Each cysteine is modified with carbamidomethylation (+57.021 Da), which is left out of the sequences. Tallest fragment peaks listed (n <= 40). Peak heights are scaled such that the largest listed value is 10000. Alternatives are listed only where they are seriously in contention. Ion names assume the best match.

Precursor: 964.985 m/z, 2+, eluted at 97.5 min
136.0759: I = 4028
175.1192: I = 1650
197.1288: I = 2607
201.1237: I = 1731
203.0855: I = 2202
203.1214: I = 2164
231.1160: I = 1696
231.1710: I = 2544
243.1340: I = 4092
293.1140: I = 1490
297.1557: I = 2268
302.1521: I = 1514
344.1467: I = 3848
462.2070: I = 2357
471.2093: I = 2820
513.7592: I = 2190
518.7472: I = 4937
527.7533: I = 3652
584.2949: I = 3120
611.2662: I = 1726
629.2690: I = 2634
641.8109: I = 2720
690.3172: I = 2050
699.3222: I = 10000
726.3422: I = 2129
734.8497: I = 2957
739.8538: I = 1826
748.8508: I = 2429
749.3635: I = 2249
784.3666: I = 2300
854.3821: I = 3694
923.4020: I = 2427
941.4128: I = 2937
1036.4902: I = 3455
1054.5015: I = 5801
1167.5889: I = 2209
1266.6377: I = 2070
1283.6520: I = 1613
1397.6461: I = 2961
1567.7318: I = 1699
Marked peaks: 231.1710 -> y2 +VL; 629.2690 -> b6; 854.3821 -> b8 +PQ; 941.4128 -> b9 +S; 471.2093 -> b9++; 1054.5015 -> b10 +I; 527.7533 -> b10++; 1167.5889 -> b11 +L; 584.2949 -> b11++; 641.8109 -> b12++ +D; 1397.6461 -> b13 +D; 699.3222 -> b13++; 748.8508 -> b14++ +V; 1567.7318 -> b15 +A; 784.3666 -> b15++; 1283.6520 -> y12-NH3; 611.2662 -> b6-H2O; 923.4020 -> b9-H2O; 462.2070 -> b9-H2O++; 1036.4902 -> b10-H2O; 518.7472 -> b10-H2O++; 690.3172 -> b13-H2O++; 739.8538 -> b14-H2O++; 201.1237 -> internal-SI; 203.0855 -> internal-AM; 203.1214 -> internal-MV-CO; 231.1160 -> internal-MV; 302.1521 -> internal-VAM; 344.1467 -> internal-LDD
Top hit: VM[Oxidation]AHSSPQSILDDVAMVL (confidence 0.55) / VMAH[Oxidation]SSPQSILDDVAMVL (confidence 0.40)
The fragments leave the site open.
Observed mass: 1927.955 Da

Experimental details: The sample material stems from Homo sapiens. Peptides were produced with trypsin as the protease. Peptides were fragmented with HCD and the spectra were recorded on Q Exactive HF.